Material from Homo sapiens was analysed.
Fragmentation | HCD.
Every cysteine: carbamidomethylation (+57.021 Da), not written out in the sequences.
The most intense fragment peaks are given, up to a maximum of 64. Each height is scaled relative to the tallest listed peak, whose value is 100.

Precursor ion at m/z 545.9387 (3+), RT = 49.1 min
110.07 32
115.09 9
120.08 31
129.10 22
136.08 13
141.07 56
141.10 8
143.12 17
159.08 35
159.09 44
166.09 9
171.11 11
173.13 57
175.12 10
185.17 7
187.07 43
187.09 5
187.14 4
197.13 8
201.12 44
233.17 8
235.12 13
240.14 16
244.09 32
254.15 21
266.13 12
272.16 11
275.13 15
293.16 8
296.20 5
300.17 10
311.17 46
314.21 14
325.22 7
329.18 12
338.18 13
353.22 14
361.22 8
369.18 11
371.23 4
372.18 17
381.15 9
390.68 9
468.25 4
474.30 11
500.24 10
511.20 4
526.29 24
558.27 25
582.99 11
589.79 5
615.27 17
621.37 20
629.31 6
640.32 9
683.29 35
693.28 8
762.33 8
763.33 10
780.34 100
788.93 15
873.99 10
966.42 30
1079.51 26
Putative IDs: {"ADGLTVLWPHHQDF": "99%"}
PTMs: none
Calculated mass: 1634.7841 Da
Backbone bonds with an ion: 9 of 13
Protein match: Interleukin-1 receptor type 2 (IL1R2, P27930)
Protein positions: 380-393
Neutral mass: 1634.794 Da
Peaks accounted for:
| m/z | ion |
|---|---|
| 166.09 | y1 |
| 683.29 | y5 |
| 780.34 | y6 |
| 390.68 | y6 2+ |
| 966.42 | y7 |
| 1079.51 | y8 |
| 589.79 | y9 2+ |
| 640.32 | y10 2+ |
| 187.07 | b2 |
| 244.09 | b3 |
| 762.33 | y6-H2O |
| 159.08 | a2 |
| 254.15 | GLT-H2O internal |
| 272.16 | GLT internal |
| 296.20 | LTV-H2O internal |
| 314.21 | LTV internal |
| 371.23 | GLTV internal |
| 372.18 | PHH internal |
| 381.15 | HQD internal |
| 500.24 | PHHQ internal |
| 615.27 | PHHQD internal |
| 110.07 | immonium H |
| 120.08 | immonium F |
| 159.09 | immonium W |